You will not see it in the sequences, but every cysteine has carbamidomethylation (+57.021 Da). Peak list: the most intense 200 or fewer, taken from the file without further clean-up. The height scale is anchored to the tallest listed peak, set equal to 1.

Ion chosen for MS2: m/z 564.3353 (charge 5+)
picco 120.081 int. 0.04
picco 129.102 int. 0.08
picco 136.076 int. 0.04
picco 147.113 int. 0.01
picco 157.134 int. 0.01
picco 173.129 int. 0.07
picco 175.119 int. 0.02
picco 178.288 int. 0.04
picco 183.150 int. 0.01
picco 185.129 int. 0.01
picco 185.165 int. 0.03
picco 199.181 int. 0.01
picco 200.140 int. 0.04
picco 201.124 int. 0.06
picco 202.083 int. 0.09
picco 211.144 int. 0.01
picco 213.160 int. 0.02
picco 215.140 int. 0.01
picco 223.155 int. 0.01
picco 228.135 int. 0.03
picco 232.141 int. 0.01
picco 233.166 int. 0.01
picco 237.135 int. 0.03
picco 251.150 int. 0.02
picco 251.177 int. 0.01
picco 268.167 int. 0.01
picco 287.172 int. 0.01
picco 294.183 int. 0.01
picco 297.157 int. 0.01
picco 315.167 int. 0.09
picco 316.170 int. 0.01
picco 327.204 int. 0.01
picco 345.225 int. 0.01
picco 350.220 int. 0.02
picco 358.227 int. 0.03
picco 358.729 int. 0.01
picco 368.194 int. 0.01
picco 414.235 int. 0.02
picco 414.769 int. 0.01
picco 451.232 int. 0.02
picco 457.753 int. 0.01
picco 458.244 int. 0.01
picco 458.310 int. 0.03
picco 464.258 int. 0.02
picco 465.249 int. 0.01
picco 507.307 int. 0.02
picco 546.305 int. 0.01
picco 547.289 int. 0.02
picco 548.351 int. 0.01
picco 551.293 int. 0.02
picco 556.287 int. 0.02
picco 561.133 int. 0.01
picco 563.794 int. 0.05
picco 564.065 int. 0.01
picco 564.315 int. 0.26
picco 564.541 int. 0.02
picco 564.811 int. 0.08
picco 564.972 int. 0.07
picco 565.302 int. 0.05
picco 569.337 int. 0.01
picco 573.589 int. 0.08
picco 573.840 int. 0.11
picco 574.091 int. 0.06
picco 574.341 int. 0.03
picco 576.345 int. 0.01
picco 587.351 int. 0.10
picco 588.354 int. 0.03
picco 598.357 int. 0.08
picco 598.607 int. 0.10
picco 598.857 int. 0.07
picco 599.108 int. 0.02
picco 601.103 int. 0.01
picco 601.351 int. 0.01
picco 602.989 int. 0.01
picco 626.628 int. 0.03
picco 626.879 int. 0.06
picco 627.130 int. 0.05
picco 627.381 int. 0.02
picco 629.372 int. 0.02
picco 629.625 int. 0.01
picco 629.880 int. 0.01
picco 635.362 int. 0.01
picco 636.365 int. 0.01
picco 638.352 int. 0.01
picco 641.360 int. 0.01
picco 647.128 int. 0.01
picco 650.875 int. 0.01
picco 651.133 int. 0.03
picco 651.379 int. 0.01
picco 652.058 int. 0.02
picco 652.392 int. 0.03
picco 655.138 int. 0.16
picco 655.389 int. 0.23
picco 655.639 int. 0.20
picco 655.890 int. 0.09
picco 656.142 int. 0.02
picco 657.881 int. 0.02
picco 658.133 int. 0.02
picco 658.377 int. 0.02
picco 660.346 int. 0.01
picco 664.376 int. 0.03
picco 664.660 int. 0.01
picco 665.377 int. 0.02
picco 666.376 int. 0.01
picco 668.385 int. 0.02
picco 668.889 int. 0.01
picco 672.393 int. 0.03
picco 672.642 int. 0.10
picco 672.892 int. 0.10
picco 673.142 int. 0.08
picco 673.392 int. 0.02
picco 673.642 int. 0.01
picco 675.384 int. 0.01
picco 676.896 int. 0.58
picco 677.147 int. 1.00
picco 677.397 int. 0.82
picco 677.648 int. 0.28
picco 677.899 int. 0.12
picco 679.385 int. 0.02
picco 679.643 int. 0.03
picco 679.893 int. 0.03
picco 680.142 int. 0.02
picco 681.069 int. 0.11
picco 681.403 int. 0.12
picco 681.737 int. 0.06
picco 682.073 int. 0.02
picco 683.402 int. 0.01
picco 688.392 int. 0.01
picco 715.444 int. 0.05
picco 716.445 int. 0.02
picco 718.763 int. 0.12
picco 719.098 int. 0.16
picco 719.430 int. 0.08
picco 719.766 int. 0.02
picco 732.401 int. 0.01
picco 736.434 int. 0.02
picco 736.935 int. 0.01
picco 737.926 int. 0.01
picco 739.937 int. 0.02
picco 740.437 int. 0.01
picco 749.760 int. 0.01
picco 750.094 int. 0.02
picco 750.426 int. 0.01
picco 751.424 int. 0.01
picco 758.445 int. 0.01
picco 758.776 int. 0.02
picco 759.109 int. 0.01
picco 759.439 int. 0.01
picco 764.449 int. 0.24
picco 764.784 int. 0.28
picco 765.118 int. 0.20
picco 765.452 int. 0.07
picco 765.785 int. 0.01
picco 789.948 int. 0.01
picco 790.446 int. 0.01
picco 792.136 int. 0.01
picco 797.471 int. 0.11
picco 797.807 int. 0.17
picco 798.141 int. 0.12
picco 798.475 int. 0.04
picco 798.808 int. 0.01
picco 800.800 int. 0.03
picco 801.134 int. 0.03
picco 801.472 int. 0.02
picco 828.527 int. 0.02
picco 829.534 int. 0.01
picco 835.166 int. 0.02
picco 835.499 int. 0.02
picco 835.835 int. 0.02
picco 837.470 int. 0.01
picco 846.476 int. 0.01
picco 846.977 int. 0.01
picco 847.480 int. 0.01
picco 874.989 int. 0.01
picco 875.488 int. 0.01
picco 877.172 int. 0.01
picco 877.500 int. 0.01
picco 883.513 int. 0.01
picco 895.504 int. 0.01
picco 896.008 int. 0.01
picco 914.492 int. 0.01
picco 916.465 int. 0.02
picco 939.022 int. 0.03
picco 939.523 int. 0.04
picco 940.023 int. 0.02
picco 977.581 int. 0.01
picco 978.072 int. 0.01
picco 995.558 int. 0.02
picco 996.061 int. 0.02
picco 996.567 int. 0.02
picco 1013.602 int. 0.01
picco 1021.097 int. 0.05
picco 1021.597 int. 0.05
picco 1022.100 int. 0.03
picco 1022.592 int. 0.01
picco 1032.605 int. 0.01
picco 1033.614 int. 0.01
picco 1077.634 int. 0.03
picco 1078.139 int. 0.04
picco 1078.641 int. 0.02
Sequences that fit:
1. ISNIVHISNLVRPFTLGQLKELLGR | 99%
Modifications: none
Error: +0.4 ppm
Matched intensity: 33%
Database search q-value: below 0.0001
Protein match: Apoptotic chromatin condensation inducer in the nucleus (Acin1, Q9JIX8)
Protein's organism: Mus musculus
Neutral mass: 2816.640 Da
Fragment matches: 120.081 imm(F), 173.129 a2, 175.119 y1, 201.124 b2, 232.141 y2, 287.172 a3, 294.183 y5++, 297.157 b3-H2O, 315.167 b3, 316.170 b3 iso1, 327.204 int NIV, 345.225 y3, 350.220 int IVH, 358.227 y6++, 358.729 y6++ iso1, 414.235 int SNIV, 414.769 y7++, 458.310 y4, 464.258 int NIVH, 507.307 y9++, 569.337 y5-H2O, 576.345 y15+++, 587.351 y5, 588.354 y5 iso1, 652.058 y17+++, 652.392 y17+++ iso1, 664.376 b6, 665.377 b6 iso1, 666.376 b6 iso2, 679.385 y12-NH3++, 679.893 y12-NH3++ iso1, 681.069 y18+++, 681.403 y18+++ iso1, 681.737 y18+++ iso2, 682.073 y18+++ iso3, 715.444 y6, 716.445 y6 iso1, 718.763 y19+++, 719.098 y19+++ iso1, 719.430 y19+++ iso2, 719.766 y19+++ iso3, 736.434 y13++, 736.935 y13++ iso1, 764.449 y20+++, 764.784 y20+++ iso1, 765.118 y20+++ iso2, 765.452 y20+++ iso3, 797.471 y21+++, 797.807 y21+++ iso1, 798.141 y21+++ iso2, 798.475 y21+++ iso3, 828.527 y7, 829.534 y7 iso1, 835.166 y22+++, 835.499 y22+++ iso1, 835.835 y22+++ iso2, 837.470 b15-H2O++, 846.476 b15++, 846.977 b15++ iso1, 847.480 b15++ iso2, 977.581 y17++, 995.558 b18++, 996.061 b18++ iso1, 996.567 b18++ iso2, 1013.602 y9, 1021.097 y18++, 1021.597 y18++ iso1, 1022.100 y18++ iso2, 1077.634 y19++, 1078.139 y19++ iso1, 1078.641 y19++ iso2

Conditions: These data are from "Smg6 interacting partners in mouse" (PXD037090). The sample was prepared from Mus musculus. Sample details: material: chromatoid body from testis; genotype: control (Smg6 floxed, Ngn3-Cre negative); extract: DDX4 immunoprecipitation (chromatoid body isolation). Enzyme: trypsin. Instrument and fragmentation method: LTQ Orbitrap Elite, HCD.